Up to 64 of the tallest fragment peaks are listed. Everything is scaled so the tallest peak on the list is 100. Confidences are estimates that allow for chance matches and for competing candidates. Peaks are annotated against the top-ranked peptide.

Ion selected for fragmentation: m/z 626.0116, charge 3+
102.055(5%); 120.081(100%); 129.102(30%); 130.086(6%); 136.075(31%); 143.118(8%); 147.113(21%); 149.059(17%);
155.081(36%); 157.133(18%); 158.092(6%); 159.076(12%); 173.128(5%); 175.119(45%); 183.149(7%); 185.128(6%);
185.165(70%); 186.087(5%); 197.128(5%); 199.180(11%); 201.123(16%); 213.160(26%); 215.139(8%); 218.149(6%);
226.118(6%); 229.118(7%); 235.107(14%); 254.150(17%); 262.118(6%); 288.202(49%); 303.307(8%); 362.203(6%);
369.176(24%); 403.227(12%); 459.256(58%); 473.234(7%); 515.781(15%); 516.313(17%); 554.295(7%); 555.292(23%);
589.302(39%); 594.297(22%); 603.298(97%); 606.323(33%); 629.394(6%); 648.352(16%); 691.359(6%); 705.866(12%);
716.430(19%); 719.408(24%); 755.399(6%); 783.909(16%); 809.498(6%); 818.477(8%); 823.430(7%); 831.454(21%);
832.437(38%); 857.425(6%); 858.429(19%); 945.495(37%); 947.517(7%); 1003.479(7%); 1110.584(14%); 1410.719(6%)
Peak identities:
147.113 y1+ +K
218.149 y2+ +A
362.203 y4+ +SG
459.256 y5+ +P
606.323 y6+ +F
719.408 y7+ +L
818.477 y8+ +V
947.517 y9+ +E
1110.584 y10+ +Y
648.352 y12++ +GK
1410.719 y13+ +N(deam)
705.866 y13++
755.399 y14++ +V
783.909 y15++ +G
832.437 y16++ +P
555.292 y16+++
213.160 b2+ +VI
129.102 y1-H2O+
130.086 y1-NH3+
201.123 y2-NH3+
589.302 y6-NH3+
823.430 y16-H2O++
185.165 a2+
155.081 internal PG
229.118 internal EV
254.150 internal PGV
369.176 internal PGVN(deam)
554.295 internal PGVN(deam)GK
102.055 imm E
120.081 imm F
136.075 imm Y
Rank 1: VIPGVN(deam)GKYEVLFPSGAK
Certainty: almost certain, 99%
Chemical formula: C88H138N20O25
Mass error: -0.7 ppm
Bonds covered: 14 of 17
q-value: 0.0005
Protein: Neurogenic locus notch-like protein 2 (Notch2, A0A2B4RJK3)
Taxon: Stylophora pistillata
Order not fixed by the main ion series: V1-I2, G7-K8, S15-G16

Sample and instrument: Enzyme used for proteolysis: trypsin. The measurements were made on Q Exactive HF.